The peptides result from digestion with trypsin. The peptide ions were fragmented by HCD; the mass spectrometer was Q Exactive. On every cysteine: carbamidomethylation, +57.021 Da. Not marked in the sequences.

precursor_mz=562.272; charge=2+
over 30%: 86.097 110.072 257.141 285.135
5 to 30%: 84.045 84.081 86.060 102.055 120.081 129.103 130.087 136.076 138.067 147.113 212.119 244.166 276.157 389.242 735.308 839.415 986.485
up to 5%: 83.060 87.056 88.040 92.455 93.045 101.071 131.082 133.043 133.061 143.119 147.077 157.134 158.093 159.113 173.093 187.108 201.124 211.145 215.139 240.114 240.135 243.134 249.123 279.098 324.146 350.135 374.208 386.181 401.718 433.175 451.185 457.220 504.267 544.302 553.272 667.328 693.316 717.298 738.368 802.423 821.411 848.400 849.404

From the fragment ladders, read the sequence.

Precursor m/z 562.272 at 2+ works out to 1122.529 Da neutral mass.

y series, reading in from the C-terminus, initial value water plus a proton (19.018):
y1 147.113: +128.095 = K
y2 276.157: +129.044 = E
y3 389.242: +113.085 = L/I
y4 504.267: +115.025 = D
y5 667.328: +163.061 = Y
y6 738.368: +71.040 = A
y7 839.415: +101.047 = T
y8 986.485: +147.070 = F
What remains between the final y ion and the whole peptide (MH+)? 137.05 = H

b-ion ladder, read starting at the N-terminus, from a single proton (1.007):
b2 285.135: +284.128 = perhaps F + H (order unknown)
b3 386.181: +101.046 = T
b4 457.220: +71.039 = A
b6 735.308: +278.088 = perhaps D + Y, or M + M(+15.99) (order unknown)
b7 848.400: +113.092 = L/I
Last b ion to MH+ minus water: 257.13 = perhaps A + W, or E + K (order unknown)

HFTAYDLEK, calculated mass 1122.535 Da, is the peptide that was matched. Caveat: nothing in these steps tells L from I.

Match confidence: firm, 99%
Assignments: 147.113 [y1], 276.157 [y2], 389.242 [y3], 504.267 [y4], 667.328 [y5], 738.368 [y6], 839.415 [y7], 986.485 [y8], 285.135 [b2], 386.181 [b3], 457.220 [b4], 735.308 [b6], 848.400 [b7], 129.103 [y1-H2O], 130.087 [y1-NH3], 821.411 [y7-H2O], 717.298 [b6-H2O], 257.141 [a2], 553.272 [precursor-H2O++], 173.093 [TA internal], 215.139 [LE-CO internal], 243.134 [LE internal], 249.123 [FT internal], 279.098 [YD internal], 350.135 [AYD internal], 451.185 [TAYD internal], 84.045 [imm. E-H2O], 84.081 [imm. K-NH3], 86.097 [imm. L/I], 88.040 [imm. D], 102.055 [imm. E], 110.072 [imm. H], 120.081 [imm. F], 136.076 [imm. Y], 849.404 [b7 isotope]